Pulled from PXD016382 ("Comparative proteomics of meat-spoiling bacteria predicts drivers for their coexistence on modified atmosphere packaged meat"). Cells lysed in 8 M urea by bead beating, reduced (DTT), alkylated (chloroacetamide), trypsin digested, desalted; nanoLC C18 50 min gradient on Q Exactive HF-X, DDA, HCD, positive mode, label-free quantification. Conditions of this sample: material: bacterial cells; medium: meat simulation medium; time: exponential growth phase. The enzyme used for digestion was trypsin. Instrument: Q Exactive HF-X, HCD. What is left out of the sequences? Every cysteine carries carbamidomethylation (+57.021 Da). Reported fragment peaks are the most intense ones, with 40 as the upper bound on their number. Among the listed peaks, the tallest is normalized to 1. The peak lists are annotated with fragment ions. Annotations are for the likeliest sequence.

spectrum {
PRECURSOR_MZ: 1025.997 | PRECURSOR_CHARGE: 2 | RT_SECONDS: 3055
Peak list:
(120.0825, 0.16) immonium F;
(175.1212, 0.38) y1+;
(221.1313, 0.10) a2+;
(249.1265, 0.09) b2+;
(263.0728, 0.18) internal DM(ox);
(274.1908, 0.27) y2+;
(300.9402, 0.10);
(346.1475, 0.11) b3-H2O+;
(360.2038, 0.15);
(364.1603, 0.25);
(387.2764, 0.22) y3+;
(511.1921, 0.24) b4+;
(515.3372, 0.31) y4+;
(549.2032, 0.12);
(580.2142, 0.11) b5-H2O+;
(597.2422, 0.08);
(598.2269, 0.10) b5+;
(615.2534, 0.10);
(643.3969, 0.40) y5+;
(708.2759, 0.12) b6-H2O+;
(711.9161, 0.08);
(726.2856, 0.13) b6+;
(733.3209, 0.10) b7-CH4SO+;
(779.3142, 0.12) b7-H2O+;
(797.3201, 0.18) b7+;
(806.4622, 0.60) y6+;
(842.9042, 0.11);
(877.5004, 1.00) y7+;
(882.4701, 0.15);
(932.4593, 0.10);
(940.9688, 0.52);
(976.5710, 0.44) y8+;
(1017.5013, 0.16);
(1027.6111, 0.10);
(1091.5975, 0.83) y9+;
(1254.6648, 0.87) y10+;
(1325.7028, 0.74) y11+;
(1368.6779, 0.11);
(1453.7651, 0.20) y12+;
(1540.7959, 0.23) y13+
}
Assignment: FTDM(ox)SQAYDVAYQQIVR 99%
Modified residues: oxidation on M4 | Calculated monoisotopic mass: 2049.9466 Da | Bond coverage: 14 of 16 | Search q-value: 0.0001 | Protein's organism: Carnobacterium maltaromaticum | Residues whose order the peaks leave open: F1-T2, D3-M4